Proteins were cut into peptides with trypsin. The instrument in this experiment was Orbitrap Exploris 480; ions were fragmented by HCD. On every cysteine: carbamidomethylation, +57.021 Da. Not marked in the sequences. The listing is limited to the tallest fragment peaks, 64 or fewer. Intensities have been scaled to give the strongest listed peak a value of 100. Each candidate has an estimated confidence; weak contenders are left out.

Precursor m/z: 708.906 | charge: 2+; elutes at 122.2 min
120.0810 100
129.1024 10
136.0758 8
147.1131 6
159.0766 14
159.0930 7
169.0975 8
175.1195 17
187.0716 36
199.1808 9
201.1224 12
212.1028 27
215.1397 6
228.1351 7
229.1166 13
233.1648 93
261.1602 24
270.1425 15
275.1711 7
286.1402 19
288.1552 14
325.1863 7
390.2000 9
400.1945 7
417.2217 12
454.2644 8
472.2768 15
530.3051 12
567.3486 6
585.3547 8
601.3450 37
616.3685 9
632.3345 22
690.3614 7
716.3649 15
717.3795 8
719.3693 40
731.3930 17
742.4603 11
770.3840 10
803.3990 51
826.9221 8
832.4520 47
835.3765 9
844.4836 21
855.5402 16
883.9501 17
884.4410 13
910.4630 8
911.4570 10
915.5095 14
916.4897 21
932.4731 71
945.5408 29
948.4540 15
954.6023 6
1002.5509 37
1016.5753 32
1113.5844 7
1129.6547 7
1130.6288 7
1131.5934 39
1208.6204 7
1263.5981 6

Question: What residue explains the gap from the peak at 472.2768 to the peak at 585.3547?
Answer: With a residue mass of 113.0841, leucine or isoleucine (L/I) matches the gap of 113.0779.

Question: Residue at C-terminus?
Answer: R = arginine.

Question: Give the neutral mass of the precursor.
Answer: From (m/z − 1.00728) × 2 we get 1415.797 Da.

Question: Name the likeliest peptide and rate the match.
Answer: SSLLALLSGELSAR
Match confidence: 99%

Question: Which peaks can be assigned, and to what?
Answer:
175.1195  y_1
270.1425  b_3-H2O
288.1552  b_3
454.2644  b_5-H2O
472.2768  b_5
567.3486  b_6-H2O
585.3547  b_6
632.3345  y_6
719.3693  y_7
832.4520  y_8
945.5408  y_9
1016.5753  y_10
1129.6547  y_11
Probable co-eluting peptide: DAVESALDLLDAGK, charge 2, m/z 708.86; its peaks: y_1 147.1131, b_2 187.0716, y_3 275.1711, b_3 286.1402, y_4 390.2000, y_6 616.3685, y_7 731.3930, y_9 915.5095, y_10 1002.5509, y_11 1131.5934